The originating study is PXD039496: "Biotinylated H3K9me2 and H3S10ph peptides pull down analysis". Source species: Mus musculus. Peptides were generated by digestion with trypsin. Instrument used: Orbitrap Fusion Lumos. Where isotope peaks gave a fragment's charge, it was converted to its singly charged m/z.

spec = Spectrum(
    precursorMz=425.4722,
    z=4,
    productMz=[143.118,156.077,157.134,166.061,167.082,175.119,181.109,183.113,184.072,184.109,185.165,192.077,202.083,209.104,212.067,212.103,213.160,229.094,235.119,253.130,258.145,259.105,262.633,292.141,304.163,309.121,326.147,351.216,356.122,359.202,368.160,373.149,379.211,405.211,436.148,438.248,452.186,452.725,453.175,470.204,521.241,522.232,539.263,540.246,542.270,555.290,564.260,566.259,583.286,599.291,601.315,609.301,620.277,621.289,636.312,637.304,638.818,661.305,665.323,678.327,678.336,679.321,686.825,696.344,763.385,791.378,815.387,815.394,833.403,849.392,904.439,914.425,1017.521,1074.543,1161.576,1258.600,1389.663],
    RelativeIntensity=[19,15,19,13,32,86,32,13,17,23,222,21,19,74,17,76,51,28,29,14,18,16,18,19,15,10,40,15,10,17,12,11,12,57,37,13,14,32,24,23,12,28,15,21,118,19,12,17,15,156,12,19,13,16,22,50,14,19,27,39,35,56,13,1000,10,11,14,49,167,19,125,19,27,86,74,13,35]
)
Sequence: VLPNNSGIAHPGHTER
Reliability: 99%
Calculated mass: 1697.8598 Da
Mass error: -0.0 ppm
Explained intensity: 81%
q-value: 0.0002
Measured neutral mass: 1697.860 Da
Order not fixed by the main ion series: V1-L2
Annotated peaks:
175.119,y1
181.109,int. AH-CO
184.072,int. NS-H2O
184.109,int. PN-CO
185.165,a2
202.083,int. NS
209.104,int. AH
212.103,int. PN
213.160,b2
229.094,int. NN
235.119,int. HP
258.145,int. SGI
259.105,int. NSG
262.633,y4-H2O 2+
292.141,int. HPG
304.163,y2
326.147,int. PNN
368.160,int. HTE
373.149,int. NNSG
379.211,int. GIAH
405.211,y3
452.725,y8 2+
470.204,int. PNNSG
522.232,int. PGHTE
542.270,y4
583.286,int. PNNSGI
599.291,y5
665.323,b7-NH3
678.336,y6-H2O
679.321,y6-NH3
686.825,y13-NH3 2+
696.344,y6
815.394,y7-H2O
833.403,y7
904.439,y8
1017.521,y9
1074.543,y10
1161.576,y11
1258.600,y12-NH3
1389.663,y13